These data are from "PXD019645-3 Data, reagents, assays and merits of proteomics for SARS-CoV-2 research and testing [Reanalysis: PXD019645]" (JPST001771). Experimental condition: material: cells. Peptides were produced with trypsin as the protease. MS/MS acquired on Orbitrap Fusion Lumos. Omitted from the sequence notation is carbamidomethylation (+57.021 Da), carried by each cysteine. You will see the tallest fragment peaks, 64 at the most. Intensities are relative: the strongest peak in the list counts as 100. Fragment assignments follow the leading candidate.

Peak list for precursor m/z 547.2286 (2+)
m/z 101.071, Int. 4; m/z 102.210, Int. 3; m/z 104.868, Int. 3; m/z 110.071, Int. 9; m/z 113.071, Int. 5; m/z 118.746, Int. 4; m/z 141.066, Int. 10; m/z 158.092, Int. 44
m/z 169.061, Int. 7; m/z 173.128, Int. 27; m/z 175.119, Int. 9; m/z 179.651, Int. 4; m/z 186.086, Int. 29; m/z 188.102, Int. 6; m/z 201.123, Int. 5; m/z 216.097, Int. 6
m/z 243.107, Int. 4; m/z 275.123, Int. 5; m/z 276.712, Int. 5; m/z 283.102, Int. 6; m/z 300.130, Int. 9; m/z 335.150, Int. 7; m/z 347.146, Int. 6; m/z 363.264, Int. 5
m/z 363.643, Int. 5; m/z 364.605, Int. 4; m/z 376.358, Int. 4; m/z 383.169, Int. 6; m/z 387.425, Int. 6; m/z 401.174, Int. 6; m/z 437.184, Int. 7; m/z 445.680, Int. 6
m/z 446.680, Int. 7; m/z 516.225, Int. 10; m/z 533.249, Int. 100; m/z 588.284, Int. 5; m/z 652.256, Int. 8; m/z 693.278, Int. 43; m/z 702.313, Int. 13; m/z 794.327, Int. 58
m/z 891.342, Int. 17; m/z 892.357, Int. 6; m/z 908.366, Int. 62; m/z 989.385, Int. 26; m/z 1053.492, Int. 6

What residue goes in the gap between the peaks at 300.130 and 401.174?
The gap amounts to 101.044; the matching residue is threonine (T) at residue mass 101.048.

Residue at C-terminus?
R = arginine.

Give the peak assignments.
y1 +R at 175.119; y2 +C at 335.150; y4 +PT at 533.249; y5 +C at 693.278; y5²⁺ at 347.146; y6 +T at 794.327; y7 +N at 908.366; b2 +NA at 186.086; b3 +N at 300.130; b4 +T at 401.174; y4-NH3 at 516.225; y7-NH3 at 891.342; y7-H2O²⁺ at 445.680; b2-NH3 at 169.061; b3-NH3 at 283.102; b4-H2O at 383.169; a2 at 158.092; internal NT-CO at 188.102; internal NT at 216.097

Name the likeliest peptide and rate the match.
NANTCPTCR
Probability: 0.99

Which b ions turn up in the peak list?
b2, b3 and b4.